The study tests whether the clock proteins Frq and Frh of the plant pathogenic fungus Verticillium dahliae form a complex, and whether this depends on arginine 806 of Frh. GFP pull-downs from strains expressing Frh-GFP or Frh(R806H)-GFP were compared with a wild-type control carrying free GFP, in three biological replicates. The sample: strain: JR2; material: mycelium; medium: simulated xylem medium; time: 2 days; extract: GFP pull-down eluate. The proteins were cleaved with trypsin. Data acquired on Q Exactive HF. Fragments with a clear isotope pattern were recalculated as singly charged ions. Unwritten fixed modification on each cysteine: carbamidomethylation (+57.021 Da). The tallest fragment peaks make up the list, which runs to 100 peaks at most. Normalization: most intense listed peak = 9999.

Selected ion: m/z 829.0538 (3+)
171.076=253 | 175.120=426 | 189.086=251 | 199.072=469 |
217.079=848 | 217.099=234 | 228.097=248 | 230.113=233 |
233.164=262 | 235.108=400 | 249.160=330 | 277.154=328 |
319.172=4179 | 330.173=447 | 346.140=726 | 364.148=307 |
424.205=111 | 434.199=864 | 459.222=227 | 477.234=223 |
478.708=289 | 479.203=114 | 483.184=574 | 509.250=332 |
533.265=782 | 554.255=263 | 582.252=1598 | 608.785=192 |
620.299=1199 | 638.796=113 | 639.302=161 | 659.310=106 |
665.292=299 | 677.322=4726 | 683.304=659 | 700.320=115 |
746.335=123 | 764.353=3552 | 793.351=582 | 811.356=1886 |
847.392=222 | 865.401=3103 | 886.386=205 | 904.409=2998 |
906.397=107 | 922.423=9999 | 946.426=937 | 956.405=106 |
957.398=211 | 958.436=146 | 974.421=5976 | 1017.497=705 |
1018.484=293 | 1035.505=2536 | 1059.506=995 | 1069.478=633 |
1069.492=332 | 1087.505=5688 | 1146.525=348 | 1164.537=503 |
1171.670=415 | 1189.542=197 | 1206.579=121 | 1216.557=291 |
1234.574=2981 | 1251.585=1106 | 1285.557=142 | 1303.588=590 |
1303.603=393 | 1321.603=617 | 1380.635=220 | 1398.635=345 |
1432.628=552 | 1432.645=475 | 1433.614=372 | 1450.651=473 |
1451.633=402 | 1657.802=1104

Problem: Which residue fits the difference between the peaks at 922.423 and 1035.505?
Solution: Difference 113.082, in line with leucine or isoleucine (L/I) (residue mass 113.084).

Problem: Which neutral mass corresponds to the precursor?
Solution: 2484.140 Da, from (m/z − 1.00728) × 3.

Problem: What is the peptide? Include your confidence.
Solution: TDEHVTQYLFSELGTSGSVDGSR
Confidence in the match: 0.99

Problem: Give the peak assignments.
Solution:
175.120 y1
189.086 a2
199.072 b2-H2O
217.079 b2
230.113 int. TQ
235.108 int. FS
249.160 int. YL-CO
277.154 int. YL
319.172 y3
346.140 int. FSE-H2O
364.148 int. FSE
434.199 y4
477.234 int. LFSE
478.708 b8-H2O^2
479.203 b8-NH3^2
483.184 b4
509.250 y11-H2O^2
533.265 y5
554.255 a5
582.252 b5
608.785 b10-H2O^2
620.299 y6
659.310 y7-H2O
665.292 b6-H2O
677.322 y7
683.304 b6
746.335 y8-H2O
764.353 y8
793.351 b7-H2O
811.356 b7
847.392 y9-H2O
865.401 y9
904.409 y10-H2O
922.423 y10
946.426 a8
956.405 b8-H2O
957.398 b8-NH3
974.421 b8
1017.497 y11-H2O
1018.484 y11-NH3
1035.505 y11
1059.506 a9
1069.492 b9-H2O
1087.505 b9
1206.579 a10
1216.557 b10-H2O
1234.574 b10
1251.585 y13
1303.588 b11-H2O
1321.603 b11
1380.635 y14-H2O
1432.645 b12-H2O
1433.614 b12-NH3
1450.651 b12

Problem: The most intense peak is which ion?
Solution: m/z 922.423 represents y10, namely the last 10 residues (GTSGSVDGSR), charge 1+.